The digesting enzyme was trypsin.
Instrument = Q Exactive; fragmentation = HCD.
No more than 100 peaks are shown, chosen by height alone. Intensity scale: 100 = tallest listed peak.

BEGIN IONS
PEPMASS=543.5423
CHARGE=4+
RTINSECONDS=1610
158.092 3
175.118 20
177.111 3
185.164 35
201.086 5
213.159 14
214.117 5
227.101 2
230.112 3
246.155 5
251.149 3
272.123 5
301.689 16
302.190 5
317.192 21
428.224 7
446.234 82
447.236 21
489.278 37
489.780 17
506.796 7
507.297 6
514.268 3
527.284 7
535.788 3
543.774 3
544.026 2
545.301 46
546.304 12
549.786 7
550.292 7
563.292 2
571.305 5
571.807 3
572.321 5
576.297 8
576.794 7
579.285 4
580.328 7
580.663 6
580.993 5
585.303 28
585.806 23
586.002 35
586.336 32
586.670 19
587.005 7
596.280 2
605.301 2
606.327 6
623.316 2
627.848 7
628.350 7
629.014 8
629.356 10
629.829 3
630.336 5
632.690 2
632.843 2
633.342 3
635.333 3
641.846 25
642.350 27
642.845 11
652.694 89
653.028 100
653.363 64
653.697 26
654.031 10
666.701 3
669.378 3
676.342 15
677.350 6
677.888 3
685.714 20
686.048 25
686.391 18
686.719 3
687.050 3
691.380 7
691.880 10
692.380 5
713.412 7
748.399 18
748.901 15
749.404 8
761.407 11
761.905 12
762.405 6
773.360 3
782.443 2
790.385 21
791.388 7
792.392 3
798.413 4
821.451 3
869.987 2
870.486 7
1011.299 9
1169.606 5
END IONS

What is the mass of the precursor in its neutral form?
That works out to 2170.140 Da: (m/z − 1.00728) × 4.

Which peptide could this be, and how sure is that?
TRKWPETQAAIVNMVEAAR
Confidence: confident, 99%

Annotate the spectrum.
ion	m/z
y1-NH3+	158.09
y1+	175.12
internal IV-CO	185.16
internal EA	201.09
internal IV	213.16
internal VN	214.12
internal PE	227.10
internal TQ	230.11
y2+	246.16
internal EAA	272.12
y3+	317.19
y4-H2O+	428.22
y4+	446.23
y4+ iso1	447.24
b8++	514.27
y5+	545.30
y5+ iso1	546.30
b9++	549.79
b9++ iso1	550.29
b10-H2O++	576.30
b10-H2O++ iso1	576.79
b10++	585.30
b10++ iso1	585.81
b11-H2O++	632.84
b11-H2O++ iso1	633.34
b11++	641.85
b11++ iso1	642.35
b5+	669.38
y6+	676.34
y6+ iso1	677.35
b12++	691.38
b12++ iso1	691.88
b12++ iso2	692.38
b13++	748.40
b13++ iso1	748.90
b13++ iso2	749.40
y7-NH3+	773.36
y7+	790.39
y7+ iso1	791.39
y7+ iso2	792.39
b10+	1169.61

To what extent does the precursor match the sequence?
The mass error is +3.9 ppm, as the calculated m/z is 543.5402.

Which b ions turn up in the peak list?
b5, b8, b9, b10, b11, b12 and b13.

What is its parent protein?
5-methyltetrahydropteroyltriglutamate--homocysteine methyltransferase (metE, Q9AAW1), residues 754 to 772.